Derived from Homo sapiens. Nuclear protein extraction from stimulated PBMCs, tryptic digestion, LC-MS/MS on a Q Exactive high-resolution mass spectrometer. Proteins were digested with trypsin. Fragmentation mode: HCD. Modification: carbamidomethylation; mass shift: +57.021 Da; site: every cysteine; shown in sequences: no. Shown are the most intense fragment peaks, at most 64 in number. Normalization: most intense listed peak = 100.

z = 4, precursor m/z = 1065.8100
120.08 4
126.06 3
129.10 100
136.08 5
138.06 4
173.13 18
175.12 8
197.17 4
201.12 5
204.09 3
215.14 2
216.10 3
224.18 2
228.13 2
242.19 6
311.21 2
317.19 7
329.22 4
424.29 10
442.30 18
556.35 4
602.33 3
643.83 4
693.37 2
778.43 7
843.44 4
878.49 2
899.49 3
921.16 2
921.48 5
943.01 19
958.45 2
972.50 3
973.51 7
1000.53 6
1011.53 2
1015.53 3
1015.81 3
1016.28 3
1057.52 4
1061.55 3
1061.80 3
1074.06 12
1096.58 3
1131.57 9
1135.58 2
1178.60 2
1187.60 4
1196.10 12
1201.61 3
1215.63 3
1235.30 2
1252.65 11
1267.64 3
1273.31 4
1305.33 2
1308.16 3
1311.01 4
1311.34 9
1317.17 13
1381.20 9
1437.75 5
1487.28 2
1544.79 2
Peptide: SLKLNTAEDAKDVIKEIEDFDSLEALRLEGNTVGVEAAR as its M+1 isotope
Estimated confidence: 90%
Modifications: none | Elemental formula: C183H304N50O66 | Theoretical neutral mass: 4258.1969 Da | Explained intensity: 60% | Bonds covered: 23 of 38 | Source protein: Ran GTPase-activating protein 1 (RANGAP1, P46060) | Taxon: Homo sapiens | Measured neutral mass: 4259.211 Da (M+1 peak)
Peaks accounted for: 175.12 = y1 | 317.19 = y3 | 602.33 = y6 | 973.51 = y10 | 1215.63 = y12 | 778.43 = y15++ | 943.01 = y18++ | 1000.53 = y19++ | 1074.06 = y20++ | 1131.57 = y21++ | 1196.10 = y22++ | 1252.65 = y23++ | 1317.17 = y24++ | 1381.20 = y25++ | 1437.75 = y26++ | 1487.28 = y27++ | 1544.79 = y28++ | 1096.58 = y30+++ | 1201.61 = y33+++ | 1235.30 = y34+++ | 1273.31 = y35+++ | 1311.01 = y36+++ | 201.12 = b2 | 329.22 = b3 | 442.30 = b4 | 556.35 = b5 | 972.50 = b9 | 643.83 = b12++ | 693.37 = b13++ | 878.49 = b16++ | 1015.53 = b27+++ | 1308.16 = y24-H2O++ | 311.21 = b3-H2O | 424.29 = b4-H2O | 173.13 = a2 | 216.10 = int(NT) | 228.13 = int(LN) | 242.19 = int(LK) | 120.08 = imm(F) | 1311.34 = y36+++ iso1